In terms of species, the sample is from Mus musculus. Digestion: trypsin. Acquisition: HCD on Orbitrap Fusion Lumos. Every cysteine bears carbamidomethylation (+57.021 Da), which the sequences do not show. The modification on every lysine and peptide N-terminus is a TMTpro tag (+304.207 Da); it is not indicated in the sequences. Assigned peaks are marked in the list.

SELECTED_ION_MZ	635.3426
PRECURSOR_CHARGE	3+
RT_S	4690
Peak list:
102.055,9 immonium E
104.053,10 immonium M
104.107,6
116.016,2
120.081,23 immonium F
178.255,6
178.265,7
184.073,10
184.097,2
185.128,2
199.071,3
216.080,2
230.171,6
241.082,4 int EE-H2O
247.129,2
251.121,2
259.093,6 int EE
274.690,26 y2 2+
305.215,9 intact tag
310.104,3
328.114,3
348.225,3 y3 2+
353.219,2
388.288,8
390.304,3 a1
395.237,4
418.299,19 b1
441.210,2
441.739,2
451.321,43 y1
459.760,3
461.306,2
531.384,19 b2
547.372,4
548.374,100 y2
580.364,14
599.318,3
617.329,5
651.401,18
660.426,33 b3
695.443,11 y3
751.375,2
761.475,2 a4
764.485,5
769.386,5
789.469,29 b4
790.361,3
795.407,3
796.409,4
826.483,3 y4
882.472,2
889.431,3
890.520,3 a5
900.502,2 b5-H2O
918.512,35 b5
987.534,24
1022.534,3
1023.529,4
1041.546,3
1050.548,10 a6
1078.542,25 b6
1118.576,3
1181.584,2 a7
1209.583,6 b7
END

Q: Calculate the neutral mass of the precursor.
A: M = (m/z − 1.00728) × 3 = 1903.006 Da.

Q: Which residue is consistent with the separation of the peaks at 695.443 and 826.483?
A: Gap 131.040: methionine (M), residue mass 131.040.

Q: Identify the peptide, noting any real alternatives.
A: ILEEECMFPK
Certainty: 0.99

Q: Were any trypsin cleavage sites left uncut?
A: No site was missed.

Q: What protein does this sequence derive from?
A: Myosin-2 (Myh2, G3UW82), residues 536 to 545; number of other genes with the same peptide: 8.

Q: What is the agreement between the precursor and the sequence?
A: The theoretical value, m/z 635.3433, yields a relative error of -1.1 ppm.